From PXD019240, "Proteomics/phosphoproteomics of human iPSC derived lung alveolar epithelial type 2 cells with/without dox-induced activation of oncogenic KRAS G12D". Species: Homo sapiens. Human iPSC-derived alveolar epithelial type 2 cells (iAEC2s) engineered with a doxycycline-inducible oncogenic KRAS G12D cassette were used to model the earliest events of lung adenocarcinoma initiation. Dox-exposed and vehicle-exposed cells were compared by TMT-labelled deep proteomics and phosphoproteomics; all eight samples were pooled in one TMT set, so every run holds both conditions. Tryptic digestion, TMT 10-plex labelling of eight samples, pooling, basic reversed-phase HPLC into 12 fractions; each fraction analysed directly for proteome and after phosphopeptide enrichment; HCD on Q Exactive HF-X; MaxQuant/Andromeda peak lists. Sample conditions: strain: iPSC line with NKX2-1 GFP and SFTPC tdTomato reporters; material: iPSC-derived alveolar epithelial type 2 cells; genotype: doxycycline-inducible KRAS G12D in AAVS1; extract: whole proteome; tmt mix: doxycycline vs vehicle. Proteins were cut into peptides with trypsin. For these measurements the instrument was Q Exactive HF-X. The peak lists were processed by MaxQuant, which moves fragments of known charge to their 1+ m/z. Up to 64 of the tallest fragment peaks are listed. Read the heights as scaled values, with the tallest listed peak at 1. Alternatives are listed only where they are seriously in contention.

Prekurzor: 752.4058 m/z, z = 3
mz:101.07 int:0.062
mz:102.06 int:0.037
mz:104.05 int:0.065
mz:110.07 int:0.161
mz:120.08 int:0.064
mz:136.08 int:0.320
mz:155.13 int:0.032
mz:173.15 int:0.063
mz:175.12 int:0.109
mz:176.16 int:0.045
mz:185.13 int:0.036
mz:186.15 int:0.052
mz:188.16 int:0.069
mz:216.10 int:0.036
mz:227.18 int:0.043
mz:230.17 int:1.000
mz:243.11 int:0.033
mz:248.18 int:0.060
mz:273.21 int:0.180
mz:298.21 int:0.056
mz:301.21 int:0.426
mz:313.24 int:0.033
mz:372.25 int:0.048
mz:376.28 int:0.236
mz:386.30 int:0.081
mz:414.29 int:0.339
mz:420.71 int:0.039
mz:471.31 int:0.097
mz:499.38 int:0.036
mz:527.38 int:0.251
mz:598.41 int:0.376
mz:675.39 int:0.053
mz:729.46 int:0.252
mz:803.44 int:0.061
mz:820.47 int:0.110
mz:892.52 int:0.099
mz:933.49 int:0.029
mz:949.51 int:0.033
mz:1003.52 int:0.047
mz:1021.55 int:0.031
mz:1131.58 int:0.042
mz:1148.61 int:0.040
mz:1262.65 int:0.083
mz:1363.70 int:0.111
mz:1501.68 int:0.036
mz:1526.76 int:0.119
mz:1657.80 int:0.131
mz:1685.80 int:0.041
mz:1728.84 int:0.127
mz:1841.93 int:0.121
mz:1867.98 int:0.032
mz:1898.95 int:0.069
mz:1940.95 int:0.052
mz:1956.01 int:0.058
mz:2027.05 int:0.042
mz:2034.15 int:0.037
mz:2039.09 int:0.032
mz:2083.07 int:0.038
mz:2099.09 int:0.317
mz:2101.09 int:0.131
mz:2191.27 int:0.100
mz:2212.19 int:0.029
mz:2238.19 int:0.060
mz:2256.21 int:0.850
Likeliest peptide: (tmt)-ALLAMYTNQAEQC(cam)RK(tmt)
Estimated confidence: 0.99
Runners-up: none
Modifications: a TMT 6/10/11-plex tag on the N-terminus, carbamidomethylation on C13 and a TMT 6/10/11-plex tag on K15 | Explained intensity: 64% | Cleavages seen: 11 of 14 | Protein's organism: Homo sapiens | Order not fixed by the main ion series: Q9-A10, Q12-R14
Fragment assignments: 376.28 (y1+) | 820.47 (y4+) | 949.51 (y5+) | 1148.61 (y7+) | 1262.65 (y8+) | 1363.70 (y9+) | 1526.76 (y10+) | 1657.80 (y11+) | 1728.84 (y12+) | 1841.93 (y13+) | 301.21 (b1+) | 414.29 (b2+) | 527.38 (b3+) | 598.41 (b4+) | 729.46 (b5+) | 892.52 (b6+) | 675.39 (y3-NH3+) | 803.44 (y4-NH3+) | 1003.52 (y6-NH3+) | 1131.58 (y7-NH3+) | 273.21 (a1+) | 386.30 (a2+) | 499.38 (a3+) | 185.13 (internal LA) | 216.10 (internal TN) | 227.18 (internal LL) | 243.11 (internal NQ) | 298.21 (internal LLA) | 101.07 (immonium Q) | 102.06 (immonium E) | 104.05 (immonium M) | 136.08 (immonium Y) | 230.17 (intact tag)